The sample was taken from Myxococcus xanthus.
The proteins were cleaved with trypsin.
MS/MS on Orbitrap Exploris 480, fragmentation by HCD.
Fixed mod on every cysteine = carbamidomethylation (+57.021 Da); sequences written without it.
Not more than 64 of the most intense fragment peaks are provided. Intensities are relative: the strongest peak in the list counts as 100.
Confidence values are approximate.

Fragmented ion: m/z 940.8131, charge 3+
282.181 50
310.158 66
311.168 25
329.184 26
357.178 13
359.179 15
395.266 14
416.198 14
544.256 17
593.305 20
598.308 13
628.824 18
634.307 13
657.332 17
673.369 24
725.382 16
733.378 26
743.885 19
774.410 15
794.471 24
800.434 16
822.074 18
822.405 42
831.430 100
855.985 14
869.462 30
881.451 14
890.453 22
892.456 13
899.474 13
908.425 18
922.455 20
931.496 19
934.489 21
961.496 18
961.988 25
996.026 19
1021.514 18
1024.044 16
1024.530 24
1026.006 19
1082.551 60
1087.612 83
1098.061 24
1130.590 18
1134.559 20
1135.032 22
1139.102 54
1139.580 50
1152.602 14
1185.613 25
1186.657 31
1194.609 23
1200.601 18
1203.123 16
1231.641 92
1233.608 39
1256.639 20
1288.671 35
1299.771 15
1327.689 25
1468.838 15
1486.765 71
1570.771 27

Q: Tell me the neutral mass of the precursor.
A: Result 2819.417 Da; calc: (m/z − 1.00728) × 3.

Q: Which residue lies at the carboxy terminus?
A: Arginine, written R.

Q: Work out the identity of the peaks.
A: {"673.369": "y6", "774.410": "y7", "831.430": "y8", "1185.613": "y9", "593.305": "y9^2", "1256.639": "y10", "628.824": "y10^2", "1327.689": "y11", "1570.771": "y13", "961.496": "y16^2", "1026.006": "y17^2", "1082.551": "y18^2", "1139.102": "y19^2", "1203.123": "y20^2", "1231.641": "y21^2", "359.179": "b3", "416.198": "b4", "544.256": "b5", "657.332": "b6", "899.474": "b8", "1130.590": "y19-NH3^2", "1194.609": "y20-NH3^2", "881.451": "b8-H2O", "1233.608": "b11-NH3"}

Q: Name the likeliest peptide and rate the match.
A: MNIGQILETHLGWAAK[Biotin]GTGEALQR
Probability correct: 0.90

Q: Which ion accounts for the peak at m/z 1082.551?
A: You are looking at y18^2 at m/z 1082.551, which corresponds to the last 18 residues (LETHLGWAAKGTGEALQR), charge 2+.

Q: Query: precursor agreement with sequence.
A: Compared with the calculated m/z (940.8143), the error amounts to -1.3 ppm.

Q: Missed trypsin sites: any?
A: None.

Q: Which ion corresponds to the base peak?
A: m/z 831.430: y8, the last 8 residues (GTGEALQR), charge 1+.